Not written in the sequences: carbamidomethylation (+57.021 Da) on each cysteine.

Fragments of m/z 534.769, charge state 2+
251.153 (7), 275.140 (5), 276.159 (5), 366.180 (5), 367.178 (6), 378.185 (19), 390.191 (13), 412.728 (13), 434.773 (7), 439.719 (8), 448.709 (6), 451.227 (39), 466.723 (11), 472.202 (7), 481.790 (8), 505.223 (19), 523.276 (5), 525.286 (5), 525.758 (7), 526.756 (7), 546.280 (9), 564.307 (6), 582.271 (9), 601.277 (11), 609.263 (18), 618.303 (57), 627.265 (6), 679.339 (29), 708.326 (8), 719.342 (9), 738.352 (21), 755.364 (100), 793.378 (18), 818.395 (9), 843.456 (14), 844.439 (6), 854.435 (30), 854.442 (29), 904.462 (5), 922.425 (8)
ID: DVVHIDNEK
Confidence in the match: confident, 99%
Modified residues: none
Chemical formula: C45H73N13O17
Monoisotopic mass: 1067.5247 Da
Matched intensity: 64%
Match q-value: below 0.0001
From protein: Protein disulfide-isomerase A5 (PDIA5, Q2KIL5)
Residues: 154-162
Taxon: Bos taurus
Observed mass: 1067.523 Da
Peak assignments:
251.153 7 ?
275.140 5 ?
276.159 5 y2
366.180 5 ?
367.178 6 ?
378.185 19 y6²⁺
390.191 13 y3
412.728 13 ?
434.773 7 ?
439.719 8 ?
448.709 6 ?
451.227 39 b4
466.723 11 ?
472.202 7 internal-IDNE
481.790 8 ?
505.223 19 y4
523.276 5 ?
525.286 5 ?
525.758 7 precursor-H2O²⁺
526.756 7 ?
546.280 9 ?
564.307 6 b5
582.271 9 ?
601.277 11 y5-NH3
609.263 18 ?
618.303 57 y5
627.265 6 ?
679.339 29 b6
708.326 8 ?
719.342 9 ?
738.352 21 y6-NH3
755.364 100 y6
793.378 18 b7
818.395 9 ?
843.456 14 ?
844.439 6 ?
854.435 30 y7
854.442 29 ?
904.462 5 ?
922.425 8 b8

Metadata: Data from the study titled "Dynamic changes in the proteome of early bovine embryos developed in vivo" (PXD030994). Source organism: Bos taurus. Conditions of this sample: strain: Holstein (donor dams); material: pooled embryos; setting: developed in vivo; time: blastocyst. The digesting enzyme was trypsin. Data acquired on timsTOF Pro.